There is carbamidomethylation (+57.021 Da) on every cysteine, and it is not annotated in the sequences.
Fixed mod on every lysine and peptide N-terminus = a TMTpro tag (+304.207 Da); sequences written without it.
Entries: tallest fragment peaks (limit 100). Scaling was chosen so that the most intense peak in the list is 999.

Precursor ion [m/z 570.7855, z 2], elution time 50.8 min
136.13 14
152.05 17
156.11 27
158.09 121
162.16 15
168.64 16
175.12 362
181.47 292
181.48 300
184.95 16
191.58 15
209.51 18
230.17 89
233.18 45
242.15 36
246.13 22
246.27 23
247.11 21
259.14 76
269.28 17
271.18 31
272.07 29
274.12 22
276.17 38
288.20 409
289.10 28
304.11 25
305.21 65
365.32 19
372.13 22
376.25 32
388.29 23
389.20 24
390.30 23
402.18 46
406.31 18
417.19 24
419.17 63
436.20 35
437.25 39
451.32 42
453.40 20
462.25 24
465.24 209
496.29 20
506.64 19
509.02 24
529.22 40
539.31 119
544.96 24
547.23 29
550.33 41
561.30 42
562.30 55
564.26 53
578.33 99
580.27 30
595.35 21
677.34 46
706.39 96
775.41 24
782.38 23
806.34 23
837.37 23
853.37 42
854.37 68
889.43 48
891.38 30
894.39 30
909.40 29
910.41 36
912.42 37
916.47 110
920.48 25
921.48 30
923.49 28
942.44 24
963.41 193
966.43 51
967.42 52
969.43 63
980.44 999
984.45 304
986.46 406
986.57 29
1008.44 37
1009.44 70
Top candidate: CDSADLR - 75%
Measured neutral mass: 1139.556 Da
Assigned peaks: 288.20: y2, 175.12: y1, 465.24: b1, 158.09: y1-17, 305.21: whole tag, 561.30: y5, 853.37: b5, 437.25: a1, 271.18: y2-17, 580.27: b2

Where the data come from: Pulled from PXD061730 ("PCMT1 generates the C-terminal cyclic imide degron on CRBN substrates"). Organisms in this study: Homo sapiens and Mus musculus. Experimental condition: run type: fraction series; material: hippocampus; tmt channels: wild type and Crbn knockout mice (4 each); fraction: 4. The enzyme used for digestion was trypsin. The peptide ions were fragmented by HCD; the mass spectrometer was Orbitrap Eclipse.